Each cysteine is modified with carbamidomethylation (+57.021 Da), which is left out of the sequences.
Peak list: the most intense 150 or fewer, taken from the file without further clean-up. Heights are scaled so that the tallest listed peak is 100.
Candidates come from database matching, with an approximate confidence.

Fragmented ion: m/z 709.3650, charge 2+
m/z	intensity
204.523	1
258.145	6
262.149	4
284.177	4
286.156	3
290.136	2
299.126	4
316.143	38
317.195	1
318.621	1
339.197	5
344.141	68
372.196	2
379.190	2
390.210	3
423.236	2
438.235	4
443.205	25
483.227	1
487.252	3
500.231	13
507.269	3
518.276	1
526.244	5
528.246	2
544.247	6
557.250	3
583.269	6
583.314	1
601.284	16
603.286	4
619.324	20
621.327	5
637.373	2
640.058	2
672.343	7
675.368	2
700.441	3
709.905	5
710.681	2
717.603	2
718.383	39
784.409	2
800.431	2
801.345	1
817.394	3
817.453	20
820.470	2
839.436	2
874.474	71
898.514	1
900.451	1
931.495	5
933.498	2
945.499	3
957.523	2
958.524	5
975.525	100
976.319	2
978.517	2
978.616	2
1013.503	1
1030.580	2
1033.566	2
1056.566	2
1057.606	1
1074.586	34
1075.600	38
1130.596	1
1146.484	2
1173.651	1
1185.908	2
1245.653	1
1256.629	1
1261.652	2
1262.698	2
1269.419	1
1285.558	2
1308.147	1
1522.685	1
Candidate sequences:
#1 [+26.0157]-MWVTGVVTQGASR, probability 85%
Calculated mass: 1416.7184 Da; Explained intensity: 72%; Backbone bonds with an ion: 9 of 12; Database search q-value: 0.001; Organism: Homo sapiens; Residues whose order the peaks leave open: M1-W2, G10-A11, S12-R13
Annotation: int. VTG 258.15; y2+ 262.15; int. WV 286.16; a2+ 316.14; b2+ 344.14; y4-H2O+ 372.20; y4+ 390.21; b3+ 443.21; y5+ 518.28; b4-H2O+ 526.24; b5-H2O+ 583.27; b5+ 601.28; y6+ 619.32; y7+ 718.38; y8-NH3+ 800.43; y8+ 817.45; y9+ 874.47; b8+ 900.45; y10-H2O+ 957.52; y10+ 975.53; y11-H2O+ 1056.57; y11+ 1074.59

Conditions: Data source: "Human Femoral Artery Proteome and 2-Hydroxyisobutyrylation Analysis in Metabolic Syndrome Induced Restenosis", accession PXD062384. The sample is from Homo sapiens. Protease used: trypsin. Instrument | timsTOF Pro. Fragment peaks have been charge-reduced to 1+ wherever their charge could be determined.